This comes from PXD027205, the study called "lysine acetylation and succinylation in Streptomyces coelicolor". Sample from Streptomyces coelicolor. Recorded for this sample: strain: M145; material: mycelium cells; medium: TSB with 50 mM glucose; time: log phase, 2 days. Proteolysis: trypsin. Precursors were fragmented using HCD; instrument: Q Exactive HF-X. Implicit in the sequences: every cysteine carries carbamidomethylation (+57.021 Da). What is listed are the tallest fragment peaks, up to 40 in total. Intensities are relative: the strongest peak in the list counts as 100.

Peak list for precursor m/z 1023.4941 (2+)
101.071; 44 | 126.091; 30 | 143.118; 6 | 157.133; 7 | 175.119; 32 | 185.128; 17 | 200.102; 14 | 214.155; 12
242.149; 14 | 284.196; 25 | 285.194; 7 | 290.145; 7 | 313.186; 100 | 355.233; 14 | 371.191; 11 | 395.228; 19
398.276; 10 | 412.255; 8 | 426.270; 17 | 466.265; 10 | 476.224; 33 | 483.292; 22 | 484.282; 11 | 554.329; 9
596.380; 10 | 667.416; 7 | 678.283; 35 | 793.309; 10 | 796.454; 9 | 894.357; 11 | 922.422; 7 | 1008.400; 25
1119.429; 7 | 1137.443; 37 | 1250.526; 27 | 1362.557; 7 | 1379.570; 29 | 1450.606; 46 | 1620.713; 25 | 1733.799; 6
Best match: IAQIK(+42.01)AEIENTDSDWDR
Confidence: almost certain
Other contenders: -
Intensity explained: 93%
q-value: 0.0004
Order not fixed by the main ion series: I1-A2, S13-D14
Fragment assignments:
ion	m/z
y1	175.12
y2	290.15
y3	476.22
y5	678.28
y6	793.31
y7	894.36
y8	1008.40
y9	1137.44
y10	1250.53
y11	1379.57
y12	1450.61
y13	1620.71
y14	1733.80
b2	185.13
b3	313.19
b4	426.27
b5	596.38
b6	667.42
b7	796.45
y9-H2O	1119.43
y15-H2O 2+	922.42
a2	157.13
a3	285.19
a4	398.28
int AQ	200.10
int QI-CO	214.16
int QI	242.15
int IK(+42.01)	284.20
int IK(+42.01)A	355.23
int K(+42.01)AE	371.19
int QIK(+42.01)	412.26
int AQIK(+42.01)	483.29
imm. Q	101.07
imm. K(ac)-NH3	126.09
imm. K(ac)	143.12